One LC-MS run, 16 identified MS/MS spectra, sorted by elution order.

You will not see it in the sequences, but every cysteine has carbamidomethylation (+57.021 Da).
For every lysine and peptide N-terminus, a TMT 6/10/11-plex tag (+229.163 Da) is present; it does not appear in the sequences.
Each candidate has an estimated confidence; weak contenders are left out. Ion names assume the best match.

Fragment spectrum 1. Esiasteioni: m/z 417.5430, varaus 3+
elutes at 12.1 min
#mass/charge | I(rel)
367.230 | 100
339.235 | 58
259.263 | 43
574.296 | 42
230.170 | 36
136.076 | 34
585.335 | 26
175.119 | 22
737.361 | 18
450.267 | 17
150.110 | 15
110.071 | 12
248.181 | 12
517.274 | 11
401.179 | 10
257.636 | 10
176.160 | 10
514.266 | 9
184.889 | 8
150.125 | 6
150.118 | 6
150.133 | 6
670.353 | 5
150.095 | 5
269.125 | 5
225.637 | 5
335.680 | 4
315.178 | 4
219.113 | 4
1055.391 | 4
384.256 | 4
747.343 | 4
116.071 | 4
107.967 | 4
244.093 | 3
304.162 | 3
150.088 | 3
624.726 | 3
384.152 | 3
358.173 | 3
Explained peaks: y1 +R 175.119 | y2 +E 304.162 | y4 +VN 517.274 | y5 +G 574.296 | y6 +Y 737.361 | b1 +H 367.230 | b2 +M(ox) 514.266 | b2++ 257.636 | y3-NH3 401.179 | b2-CH4SO 450.267 | b4-CH4SO 670.353 | a1 339.235 | int NE 244.093 | immonium H 110.071 | immonium Y 136.076 | intact tag 230.170
Peptide: HM(ox)YGVNER
Assignment confidence: 0.99
Other candidates: none in contention
Modified residues: oxidation on M2
Formula: C50[13C]4H84N15[15N]O16S
Error: -0.4 ppm
Share of listed intensity explained: 67%
Source protein: Small ribosomal subunit protein uS4 (rpsD, P21466)
Position in protein: 59-66

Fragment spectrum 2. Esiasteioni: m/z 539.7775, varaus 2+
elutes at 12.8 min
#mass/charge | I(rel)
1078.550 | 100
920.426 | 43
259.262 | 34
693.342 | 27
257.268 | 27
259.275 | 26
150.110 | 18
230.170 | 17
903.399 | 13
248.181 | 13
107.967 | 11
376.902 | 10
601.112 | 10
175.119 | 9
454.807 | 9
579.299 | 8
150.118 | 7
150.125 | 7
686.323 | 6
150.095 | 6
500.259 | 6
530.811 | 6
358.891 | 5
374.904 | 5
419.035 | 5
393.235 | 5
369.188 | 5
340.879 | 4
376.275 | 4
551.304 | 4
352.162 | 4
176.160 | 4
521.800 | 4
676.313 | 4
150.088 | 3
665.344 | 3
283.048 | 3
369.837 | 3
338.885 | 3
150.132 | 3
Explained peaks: y1 +R 175.119 | y4 +NPN 500.259 | y6 +GE 686.323 | b1 +Y 393.235 | b3 +GE 579.299 | b4 +N 693.342 | y3-NH3 369.188 | b4-NH3 676.313 | a3 551.304 | a4 665.344 | precursor 1078.550 | intact tag 230.170
Peptide: YGENPNR
Assignment confidence: 0.98
Other candidates: none in contention
Modified residues: only the fixed ones
Formula: C43[13C]4H72N13[15N]O15
Error: -0.2 ppm
Share of listed intensity explained: 40%
Source protein: Glycine--tRNA ligase alpha subunit (glyQ, P54380)
Position in protein: 64-70

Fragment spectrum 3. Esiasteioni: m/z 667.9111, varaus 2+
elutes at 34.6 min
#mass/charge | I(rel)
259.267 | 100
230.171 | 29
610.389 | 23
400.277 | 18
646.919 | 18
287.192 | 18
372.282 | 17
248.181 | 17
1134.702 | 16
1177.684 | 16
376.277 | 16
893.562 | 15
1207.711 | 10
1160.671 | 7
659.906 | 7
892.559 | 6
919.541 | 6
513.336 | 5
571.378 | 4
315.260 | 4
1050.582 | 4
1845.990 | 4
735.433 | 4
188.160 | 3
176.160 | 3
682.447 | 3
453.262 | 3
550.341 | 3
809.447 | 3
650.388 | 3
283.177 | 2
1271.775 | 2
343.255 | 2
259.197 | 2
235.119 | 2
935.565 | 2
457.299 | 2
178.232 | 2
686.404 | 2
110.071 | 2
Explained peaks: y1 +K 376.277 | y3 +SS 550.341 | b1 +L 343.255 | b2 +N 457.299 | b4 +QT 686.404 | a1 315.260 | intact tag 230.171
Peptide: LNQTVSSK
Assignment confidence: 0.90
Other candidates: none in contention
Modified residues: only the fixed ones
Formula: C52[13C]8H105N13[15N]2O18
Error: +7.9 ppm
Share of listed intensity explained: 14%
Source protein: Mannitol-specific phosphotransferase enzyme IIA component (mtlF, C0H3V2)
Position in protein: 11-18

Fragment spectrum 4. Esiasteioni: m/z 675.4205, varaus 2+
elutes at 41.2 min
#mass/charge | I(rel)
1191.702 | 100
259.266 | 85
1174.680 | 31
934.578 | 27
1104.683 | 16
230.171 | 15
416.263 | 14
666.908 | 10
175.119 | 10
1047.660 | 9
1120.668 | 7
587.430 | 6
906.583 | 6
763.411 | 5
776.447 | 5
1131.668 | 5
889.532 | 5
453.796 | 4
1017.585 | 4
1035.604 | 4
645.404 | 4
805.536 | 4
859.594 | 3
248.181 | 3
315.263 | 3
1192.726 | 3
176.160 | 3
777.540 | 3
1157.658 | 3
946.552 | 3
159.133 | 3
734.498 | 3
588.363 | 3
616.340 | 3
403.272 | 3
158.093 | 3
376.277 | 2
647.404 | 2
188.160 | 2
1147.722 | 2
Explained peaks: y1 +R 175.119 | y4 +LGA 416.263 | y6 +AE 616.340 | y7 +F 763.411 | b1 +K 587.430 | b2 +F 734.498 | b3 +A 805.536 | b4 +E 934.578 | b5 +L 1047.660 | b6 +G 1104.683 | b7++ +A 588.363 | y1-NH3 158.093 | a3 777.540 | a4 906.583 | precursor-NH3++ 666.908 | intact tag 230.171
Peptide: KFAELGAR
Assignment confidence: 0.99
Other candidates: none in contention
Modified residues: only the fixed ones
Formula: C56[13C]8H106N14[15N]2O15
Error: +2.4 ppm
Share of listed intensity explained: 32%
Source protein: ATP-dependent zinc metalloprotease FtsH (ftsH, P37476)
Position in protein: 185-192

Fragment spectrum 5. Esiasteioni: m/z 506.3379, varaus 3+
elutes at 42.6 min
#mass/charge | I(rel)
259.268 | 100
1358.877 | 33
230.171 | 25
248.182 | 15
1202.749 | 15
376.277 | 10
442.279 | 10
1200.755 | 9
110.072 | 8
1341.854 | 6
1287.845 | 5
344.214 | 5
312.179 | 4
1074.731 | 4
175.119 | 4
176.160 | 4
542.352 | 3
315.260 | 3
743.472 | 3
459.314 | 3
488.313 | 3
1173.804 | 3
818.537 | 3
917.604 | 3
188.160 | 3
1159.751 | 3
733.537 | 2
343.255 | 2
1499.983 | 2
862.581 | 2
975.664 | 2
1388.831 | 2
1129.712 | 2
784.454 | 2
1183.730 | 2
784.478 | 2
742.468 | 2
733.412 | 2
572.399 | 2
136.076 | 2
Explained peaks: y1 +K 376.277 | y2 +K 733.537 | y3 +E 862.581 | y4 +L 975.664 | y5 +V 1074.731 | y6 +V 1173.804 | b1 +N 344.214 | b3 +VV 542.352 | b5 +LE 784.478 | intact tag 230.171
Peptide: NVVLEKK
Assignment confidence: 0.90
Other candidates: none in contention
Modified residues: only the fixed ones
Formula: C61[13C]12H128N13[15N]3O17
Error: -2.5 ppm
Share of listed intensity explained: 19%
Source protein: Chaperonin GroEL (groEL, P28598)
Position in protein: 36-42

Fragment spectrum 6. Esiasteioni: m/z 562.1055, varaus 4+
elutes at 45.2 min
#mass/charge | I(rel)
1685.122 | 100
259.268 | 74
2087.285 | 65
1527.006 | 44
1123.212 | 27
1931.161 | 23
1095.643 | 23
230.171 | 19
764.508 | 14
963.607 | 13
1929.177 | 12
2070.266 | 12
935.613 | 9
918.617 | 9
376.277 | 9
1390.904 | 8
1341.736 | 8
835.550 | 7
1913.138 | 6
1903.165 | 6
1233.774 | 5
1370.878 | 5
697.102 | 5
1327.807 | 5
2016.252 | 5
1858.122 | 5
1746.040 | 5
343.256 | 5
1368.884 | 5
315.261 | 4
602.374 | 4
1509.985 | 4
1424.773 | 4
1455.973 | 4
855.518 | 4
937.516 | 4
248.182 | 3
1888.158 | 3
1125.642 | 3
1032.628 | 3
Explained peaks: y1 +K 376.277 | y4 +NAK 918.617 | y6 +KD 1390.904 | y11 1903.165 | b1 +L 343.256 | b6 855.518 | b8 +KD 1327.807 | a1 315.261 | precursor++ 1123.212 | intact tag 230.171
Peptide: LVQGIDKDNAKK
Assignment confidence: 0.90
Other candidates: none in contention
Modified residues: only the fixed ones
Formula: C89[13C]16H181N21[15N]4O27
Error: -2.1 ppm
Share of listed intensity explained: 17%
Source protein: Nucleotide-binding protein BSU11020 (yitK, O06746)
Position in protein: 99-110

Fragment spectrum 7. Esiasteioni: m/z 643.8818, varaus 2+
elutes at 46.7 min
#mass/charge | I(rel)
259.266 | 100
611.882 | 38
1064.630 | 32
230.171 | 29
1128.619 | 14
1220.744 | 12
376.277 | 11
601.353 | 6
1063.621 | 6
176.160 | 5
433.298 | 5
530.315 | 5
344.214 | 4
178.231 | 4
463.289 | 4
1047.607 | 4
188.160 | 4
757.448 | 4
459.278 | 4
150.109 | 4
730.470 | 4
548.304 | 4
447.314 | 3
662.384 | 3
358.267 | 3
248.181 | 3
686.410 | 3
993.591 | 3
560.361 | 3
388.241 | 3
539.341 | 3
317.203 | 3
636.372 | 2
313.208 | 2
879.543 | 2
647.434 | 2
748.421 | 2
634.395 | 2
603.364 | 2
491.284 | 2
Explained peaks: y1 +K 376.277 | y2 +Y 539.341 | y3 +F 686.410 | y4 +A 757.448 | b1 +S 317.203 | b2 +A 388.241 | b3 +A 459.278 | b4 +A 530.315 | b5 +A 601.353 | b6 +F 748.421 | y1-H2O 358.267 | intact tag 230.171
Peptide: SAAAAFYK
Assignment confidence: 0.90
Other candidates: none in contention
Modified residues: only the fixed ones
Formula: C55[13C]8H97N11[15N]2O15
Error: +4.2 ppm
Share of listed intensity explained: 21%
Source protein: L-glutamine--4-(methylsulfanyl)-2-oxobutanoate aminotransferase (mtnE, O31665)
Position in protein: 77-84

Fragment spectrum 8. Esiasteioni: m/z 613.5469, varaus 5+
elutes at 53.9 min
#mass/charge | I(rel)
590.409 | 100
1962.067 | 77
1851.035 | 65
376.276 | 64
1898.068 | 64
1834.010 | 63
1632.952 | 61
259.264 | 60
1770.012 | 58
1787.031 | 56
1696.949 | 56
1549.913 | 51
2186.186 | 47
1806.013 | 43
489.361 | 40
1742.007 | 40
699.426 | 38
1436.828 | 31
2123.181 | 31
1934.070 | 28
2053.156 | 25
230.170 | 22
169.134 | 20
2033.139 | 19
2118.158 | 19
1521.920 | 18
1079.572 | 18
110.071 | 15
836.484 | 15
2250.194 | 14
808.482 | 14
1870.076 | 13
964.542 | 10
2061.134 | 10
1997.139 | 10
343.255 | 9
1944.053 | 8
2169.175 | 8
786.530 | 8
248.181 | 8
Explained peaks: y1 +K 376.276 | y2 +I 489.361 | y3 +T 590.409 | y5 +PV 786.530 | b1 +I 343.255 | b4 +IQD 699.426 | b5 +H 836.484 | b6 +Q 964.542 | b7 +D 1079.572 | b8 +K 1436.828 | b9 +L 1549.913 | b10 +M(ox) 1696.949 | b11 +H 1834.010 | b12 +Q 1962.067 | b13 +V 2061.134 | b14 +G 2118.158 | b10-CH4SO 1632.952 | b11-CH4SO 1770.012 | b12-CH4SO 1898.068 | b12-H2O 1944.053 | b13-CH4SO 1997.139 | a9 1521.920 | a11 1806.013 | a12 1934.070 | a13 2033.139 | immonium H 110.071 | intact tag 230.170
Peptide: IIQDHQDKLM(ox)HQVGCPVTIK
Assignment confidence: 0.99
Other candidates: none in contention
Modified residues: oxidation on M10
Formula: C126[13C]12H230N33[15N]3O37S2
Error: +0.1 ppm
Share of listed intensity explained: 70%
Source protein: Homoserine dehydrogenase (hom, P19582)
Position in protein: 21-40

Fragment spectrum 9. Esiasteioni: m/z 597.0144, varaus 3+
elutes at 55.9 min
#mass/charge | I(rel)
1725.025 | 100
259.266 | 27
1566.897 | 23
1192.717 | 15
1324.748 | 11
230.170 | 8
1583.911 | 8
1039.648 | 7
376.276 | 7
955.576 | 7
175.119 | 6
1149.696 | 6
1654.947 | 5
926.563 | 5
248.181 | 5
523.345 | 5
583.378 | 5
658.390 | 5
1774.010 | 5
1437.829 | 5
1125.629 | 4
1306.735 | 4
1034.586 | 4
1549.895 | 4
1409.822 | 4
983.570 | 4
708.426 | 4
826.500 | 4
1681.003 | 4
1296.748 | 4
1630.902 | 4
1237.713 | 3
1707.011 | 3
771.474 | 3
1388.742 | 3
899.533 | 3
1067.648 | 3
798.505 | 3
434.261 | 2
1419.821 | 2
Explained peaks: y1 +R 175.119 | b5 826.500 | b7 +QL 1067.648 | b10 +M(ox)SS 1388.742 | y6-CH4SO 658.390 | y7-CH4SO 771.474 | y8-CH4SO 899.533 | y10-CH4SO 1125.629 | b3-NH3 583.378 | b9-CH4SO 1237.713 | b10-CH4SO 1324.748 | b11-CH4SO 1437.829 | a5 798.505 | a7 1039.648 | intact tag 230.170
Peptide: ITRPEQLM(ox)SSLLR
Assignment confidence: 0.90
Other candidates: none in contention
Modified residues: oxidation on M8
Formula: C74[13C]4H138N21[15N]O23S
Error: +4.6 ppm
Share of listed intensity explained: 21%
Source protein: 3D-(3,5/4)-trihydroxycyclohexane-1,2-dione hydrolase (iolD, P42415)
Position in protein: 157-169

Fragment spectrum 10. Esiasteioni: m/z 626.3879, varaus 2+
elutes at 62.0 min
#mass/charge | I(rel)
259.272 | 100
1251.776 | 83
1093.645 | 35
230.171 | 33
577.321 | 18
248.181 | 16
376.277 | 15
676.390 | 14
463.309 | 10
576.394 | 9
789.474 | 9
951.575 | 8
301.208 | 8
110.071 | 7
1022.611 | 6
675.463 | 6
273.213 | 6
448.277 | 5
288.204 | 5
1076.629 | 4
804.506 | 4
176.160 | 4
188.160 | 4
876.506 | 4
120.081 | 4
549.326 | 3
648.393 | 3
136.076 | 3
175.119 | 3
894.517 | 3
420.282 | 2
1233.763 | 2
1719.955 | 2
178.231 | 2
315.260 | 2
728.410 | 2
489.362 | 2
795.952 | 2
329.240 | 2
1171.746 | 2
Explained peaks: y1 +K 376.277 | y2 +S 463.309 | y3 +L 576.394 | y4 +V 675.463 | y5 +E 804.506 | y6 +F 951.575 | b1 +A 301.208 | b2 +F 448.277 | b3 +E 577.321 | b4 +V 676.390 | b5 +L 789.474 | b6 +S 876.506 | a1 273.213 | a2 420.282 | a3 549.326 | a4 648.393 | precursor 1251.776 | immonium F 120.081 | intact tag 230.171
Peptide: AFEVLSK
Assignment confidence: 0.99
Other candidates: none in contention
Modified residues: only the fixed ones
Formula: C53[13C]8H100N10[15N]2O15
Error: -2.2 ppm
Share of listed intensity explained: 54%
Source protein: Putative ATP-dependent helicase YeeB (yeeB, O34469)
Position in protein: 560-566

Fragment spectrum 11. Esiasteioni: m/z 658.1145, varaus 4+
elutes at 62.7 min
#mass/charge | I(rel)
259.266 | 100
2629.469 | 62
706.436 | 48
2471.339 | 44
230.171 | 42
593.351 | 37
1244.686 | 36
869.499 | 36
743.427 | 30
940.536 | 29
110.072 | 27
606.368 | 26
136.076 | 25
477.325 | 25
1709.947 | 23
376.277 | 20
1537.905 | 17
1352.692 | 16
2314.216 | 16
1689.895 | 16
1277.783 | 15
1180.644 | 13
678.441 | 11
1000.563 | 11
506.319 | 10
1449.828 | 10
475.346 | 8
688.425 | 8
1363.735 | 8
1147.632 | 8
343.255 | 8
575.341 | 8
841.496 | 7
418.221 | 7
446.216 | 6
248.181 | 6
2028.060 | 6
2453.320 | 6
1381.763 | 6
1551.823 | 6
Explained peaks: y1 +K 376.277 | y2 +T 477.325 | y3 +E 606.368 | y4 +H 743.427 | y7 +GTV 1000.563 | y8 +F 1147.632 | y9 +P 1244.686 | y13 1689.895 | b1 +L 343.255 | b2 +Y 506.319 | b3 +S 593.351 | b4 +I 706.436 | b5 +Y 869.499 | b6 +A 940.536 | y10-H2O 1363.735 | b3-H2O 575.341 | b4-H2O 688.425 | a4 678.441 | int PPNH 446.216 | immonium H 110.072 | immonium Y 136.076 | intact tag 230.171
Peptide: LYSIYAPPNHPFGTVHETK
Assignment confidence: 0.90
Other candidates: none in contention
Modified residues: only the fixed ones
Formula: C118[13C]8H187N27[15N]2O32
Error: +6.9 ppm
Share of listed intensity explained: 56%
Source protein: Uncharacterized protein YrkC (yrkC, P54430)
Position in protein: 160-178

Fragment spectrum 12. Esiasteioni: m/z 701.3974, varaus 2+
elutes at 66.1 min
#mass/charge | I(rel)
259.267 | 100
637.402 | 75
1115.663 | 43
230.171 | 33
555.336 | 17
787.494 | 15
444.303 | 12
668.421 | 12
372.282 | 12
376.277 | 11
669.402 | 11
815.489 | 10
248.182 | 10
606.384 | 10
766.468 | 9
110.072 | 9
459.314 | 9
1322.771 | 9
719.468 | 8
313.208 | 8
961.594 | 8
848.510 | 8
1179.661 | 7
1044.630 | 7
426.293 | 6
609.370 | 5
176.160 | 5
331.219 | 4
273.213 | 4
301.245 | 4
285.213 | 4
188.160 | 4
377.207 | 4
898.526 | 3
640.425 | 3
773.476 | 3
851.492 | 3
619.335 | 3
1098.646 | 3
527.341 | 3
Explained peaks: y1 +K 376.277 | b1 +M(ox) 377.207 | b3 +IE 619.335 | y2-CH4SO 459.314 | y3-CH4SO 606.384 | y4-CH4SO 719.468 | y5-CH4SO 848.510 | y6-CH4SO 961.594 | b2-CH4SO 426.293 | b3-CH4SO 555.336 | b4-CH4SO 668.421 | b5-CH4SO 815.489 | precursor-CH4SO++ 669.402 | intact tag 230.171
Peptide: M(ox)IELFM(ox)K
Assignment confidence: 0.90
Other candidates: none in contention
Modified residues: oxidation on M1 and oxidation on M6
Formula: C58[13C]8H110N10[15N]2O16S2
Error: -0.8 ppm
Share of listed intensity explained: 29%
Source protein: Uncharacterized protein YxjI (yxjI, P94352)
Position in protein: 1-7

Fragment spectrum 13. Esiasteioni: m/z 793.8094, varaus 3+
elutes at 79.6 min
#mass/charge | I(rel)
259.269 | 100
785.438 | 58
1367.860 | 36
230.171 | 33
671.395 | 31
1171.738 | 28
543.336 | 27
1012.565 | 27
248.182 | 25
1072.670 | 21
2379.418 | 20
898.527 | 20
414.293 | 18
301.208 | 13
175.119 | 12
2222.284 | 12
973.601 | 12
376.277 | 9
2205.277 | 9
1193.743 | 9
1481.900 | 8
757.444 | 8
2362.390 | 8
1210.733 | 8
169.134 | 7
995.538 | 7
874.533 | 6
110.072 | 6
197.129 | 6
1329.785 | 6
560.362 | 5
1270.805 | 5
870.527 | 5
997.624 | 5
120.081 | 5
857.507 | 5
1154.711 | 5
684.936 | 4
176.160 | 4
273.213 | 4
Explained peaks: y1 +R 175.119 | y5 874.533 | y6 +V 973.601 | y7 +V 1072.670 | y8 +V 1171.738 | y9 +V 1270.805 | y10 +P 1367.860 | y11 +N 1481.900 | b1 +A 301.208 | b2 +L 414.293 | b3 +E 543.336 | b4 +Q 671.395 | b5 +N 785.438 | b6 +L 898.527 | b7 +N 1012.565 | y5-NH3 857.507 | y8-NH3 1154.711 | b7-NH3 995.538 | a1 273.213 | a5 757.444 | a6 870.527 | precursor 2379.418 | int PV-CO 169.134 | int PV 197.129 | intact tag 230.171
Peptide: ALEQNLNPVVVVNKIDR
Assignment confidence: 0.99
Other candidates: none in contention
Modified residues: only the fixed ones
Formula: C100[13C]8H185N27[15N]2O30
Error: +0.5 ppm
Share of listed intensity explained: 66%
Source protein: Large ribosomal subunit assembly factor BipA (bipA, O07631)
Position in protein: 118-134

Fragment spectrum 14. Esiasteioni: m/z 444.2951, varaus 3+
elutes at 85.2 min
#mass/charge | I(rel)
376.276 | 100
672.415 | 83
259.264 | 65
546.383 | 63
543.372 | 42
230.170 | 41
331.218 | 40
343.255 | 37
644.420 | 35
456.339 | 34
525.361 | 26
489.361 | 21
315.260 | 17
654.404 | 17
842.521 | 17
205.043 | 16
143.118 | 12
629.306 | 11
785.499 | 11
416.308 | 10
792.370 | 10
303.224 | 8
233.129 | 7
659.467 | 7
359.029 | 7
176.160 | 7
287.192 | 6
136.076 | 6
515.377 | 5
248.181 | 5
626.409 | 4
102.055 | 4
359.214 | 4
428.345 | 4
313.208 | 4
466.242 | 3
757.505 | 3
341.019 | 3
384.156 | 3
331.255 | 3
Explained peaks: y1 +K 376.276 | y2 +I 489.361 | y3 +G 546.383 | y4 +L 659.467 | b1 +I 343.255 | b2 +L 456.339 | b3 +S 543.372 | b4 +E 672.415 | b5 +L 785.499 | b6 +G 842.521 | b3-H2O 525.361 | b4-H2O 654.404 | a1 315.260 | a2 428.345 | a3 515.377 | a4 644.420 | a5 757.505 | immonium E 102.055 | intact tag 230.170
Peptide: ILSELGIK
Assignment confidence: 0.99
Other candidates: none in contention
Modified residues: only the fixed ones
Formula: C56[13C]8H113N11[15N]2O16
Error: -0.2 ppm
Share of listed intensity explained: 71%
Source protein: Chorismate synthase (aroC, P31104)
Position in protein: 151-158

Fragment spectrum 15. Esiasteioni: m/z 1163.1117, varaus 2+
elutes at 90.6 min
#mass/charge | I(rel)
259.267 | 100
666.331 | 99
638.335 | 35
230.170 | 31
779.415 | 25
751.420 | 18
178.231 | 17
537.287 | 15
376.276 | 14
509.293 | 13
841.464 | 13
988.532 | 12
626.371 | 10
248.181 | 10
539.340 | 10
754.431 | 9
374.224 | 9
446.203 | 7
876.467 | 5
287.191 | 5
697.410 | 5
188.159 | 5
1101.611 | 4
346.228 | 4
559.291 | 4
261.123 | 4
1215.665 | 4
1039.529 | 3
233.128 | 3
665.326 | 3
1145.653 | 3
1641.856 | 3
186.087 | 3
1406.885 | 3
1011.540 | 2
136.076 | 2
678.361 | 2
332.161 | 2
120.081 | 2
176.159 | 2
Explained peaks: y1 +K 376.276 | y2 +Y 539.340 | y3 +S 626.371 | y4 +A 697.410 | y5 +G 754.431 | y6 +S 841.464 | y7 +F 988.532 | y8 +L 1101.611 | y9 +N 1215.665 | b1 +G 287.191 | b2 +S 374.224 | b3 +Y 537.287 | b4 +E 666.331 | b5 +I 779.415 | b6 +P 876.467 | b7 +Y 1039.529 | a2 346.228 | a3 509.293 | a4 638.335 | a5 751.420 | a7 1011.540 | int AN 186.087 | int PY-CO 233.128 | int PY 261.123 | int PYA 332.161 | int PYAN 446.203 | int PYANL 559.291 | immonium F 120.081 | immonium Y 136.076 | intact tag 230.170
Peptide: GSYEIPYANLFSGASYK
Assignment confidence: 0.99
Other candidates: none in contention
Modified residues: only the fixed ones
Formula: C103[13C]8H163N21[15N]2O31
Error: -0.3 ppm
Share of listed intensity explained: 72%
Source protein: Penicillin-binding protein 1F (pbpF, P38050)
Position in protein: 673-689

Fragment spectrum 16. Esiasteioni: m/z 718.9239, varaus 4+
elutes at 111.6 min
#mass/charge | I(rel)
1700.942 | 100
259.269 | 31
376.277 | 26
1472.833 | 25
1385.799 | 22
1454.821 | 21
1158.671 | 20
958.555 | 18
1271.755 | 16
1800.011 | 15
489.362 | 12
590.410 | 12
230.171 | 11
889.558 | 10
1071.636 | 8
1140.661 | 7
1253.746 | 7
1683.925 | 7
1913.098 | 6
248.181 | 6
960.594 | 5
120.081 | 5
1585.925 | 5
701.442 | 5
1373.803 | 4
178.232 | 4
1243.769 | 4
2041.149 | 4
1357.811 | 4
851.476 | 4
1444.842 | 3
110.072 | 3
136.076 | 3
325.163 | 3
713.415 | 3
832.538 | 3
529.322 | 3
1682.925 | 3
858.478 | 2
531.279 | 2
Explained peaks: y1 +K 376.277 | y2 +L 489.362 | y3 +T 590.410 | y5 +IE 832.538 | y6 +G 889.558 | y7 +A 960.594 | b7 958.555 | b8 +L 1071.636 | b9 +S 1158.671 | b10 +L 1271.755 | b11 +N 1385.799 | b12 +S 1472.833 | b13 +I 1585.925 | b14 +D 1700.942 | b15 +V 1800.011 | b16 +L 1913.098 | b18 +AG 2041.149 | y4-H2O 701.442 | b9-H2O 1140.661 | b10-H2O 1253.746 | b12-H2O 1454.821 | b14-H2O 1682.925 | b14-NH3 1683.925 | a10 1243.769 | a11 1357.811 | a12 1444.842 | intact tag 230.171
Peptide: RVSGITDLSLNSIDVLAGIETLK
Assignment confidence: 0.99
Other candidates: none in contention
Modified residues: only the fixed ones
Formula: C121[13C]8H224N30[15N]2O40
Error: -0.8 ppm
Share of listed intensity explained: 84%
Source protein: Adenylosuccinate synthetase (purA, P29726)
Position in protein: 319-341

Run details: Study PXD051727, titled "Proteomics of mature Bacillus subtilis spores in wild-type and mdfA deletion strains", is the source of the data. The sample derives from Bacillus subtilis PY79. Conditions of this sample: strain: PY79; material: mature spores; extract: high pH reversed-phase peptide fraction; fraction: 6. Enzymatic digestion was performed using trypsin. Source instrument: Orbitrap Fusion.